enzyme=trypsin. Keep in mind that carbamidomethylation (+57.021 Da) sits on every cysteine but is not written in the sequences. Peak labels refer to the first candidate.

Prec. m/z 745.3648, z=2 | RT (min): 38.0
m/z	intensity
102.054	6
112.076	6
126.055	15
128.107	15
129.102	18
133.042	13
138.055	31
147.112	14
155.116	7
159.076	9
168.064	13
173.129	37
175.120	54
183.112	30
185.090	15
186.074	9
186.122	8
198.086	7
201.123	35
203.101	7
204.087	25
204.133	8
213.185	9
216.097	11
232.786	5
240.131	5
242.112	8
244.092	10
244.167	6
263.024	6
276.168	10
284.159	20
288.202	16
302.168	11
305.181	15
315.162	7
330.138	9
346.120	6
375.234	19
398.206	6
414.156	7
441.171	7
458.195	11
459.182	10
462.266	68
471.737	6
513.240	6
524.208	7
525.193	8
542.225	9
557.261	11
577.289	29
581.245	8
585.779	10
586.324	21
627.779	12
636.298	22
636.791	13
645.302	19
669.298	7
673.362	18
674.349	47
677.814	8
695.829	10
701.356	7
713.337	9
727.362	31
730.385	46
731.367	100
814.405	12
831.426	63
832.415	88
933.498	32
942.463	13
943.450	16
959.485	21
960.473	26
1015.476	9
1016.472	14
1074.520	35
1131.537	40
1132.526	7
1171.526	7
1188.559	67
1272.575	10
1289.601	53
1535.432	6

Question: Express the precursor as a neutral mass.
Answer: The neutral mass is 1488.715 Da, from (m/z − 1.00728) × 2.

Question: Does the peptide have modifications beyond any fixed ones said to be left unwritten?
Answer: Yes, it carries deamidation on N11.

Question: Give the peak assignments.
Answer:
m/z 731.367: y7
m/z 832.415: y8
m/z 462.266: y4
m/z 1188.559: y12
m/z 175.120: y1
m/z 1289.601: y13
m/z 674.349: y6
m/z 1131.537: y11
m/z 173.129: a2
m/z 1074.520: y10
m/z 201.123: b2
m/z 183.112: b2-18
m/z 577.289: y5
m/z 960.473: y9
m/z 636.298: y13-18^2
m/z 284.159: b3-18
m/z 645.302: y13^2
m/z 375.234: y3
m/z 288.202: y2
m/z 943.450: y9-17
m/z 185.090: internal-TT-18
m/z 636.791: y13-17^2
m/z 942.463: y9-18
m/z 814.405: y8-18
m/z 216.097: internal-TGG
m/z 557.261: y11-18^2
m/z 302.168: b3
m/z 1272.575: y13-17
m/z 585.779: y12-18^2
m/z 695.829: y14^2
m/z 159.076: internal-TG
m/z 330.138: internal-TGGN
m/z 1171.526: y12-17
m/z 198.086: internal-TGG-18
m/z 203.101: internal-TT
m/z 398.206: b5-18
m/z 471.737: y9-18^2

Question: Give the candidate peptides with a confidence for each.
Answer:
- VTTGGNQTGPN(deam)SSIR, very strong, 98%

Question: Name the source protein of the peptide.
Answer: Mitochondrial antiviral-signaling protein (Mavs, Q8VCF0), residues 372 to 386.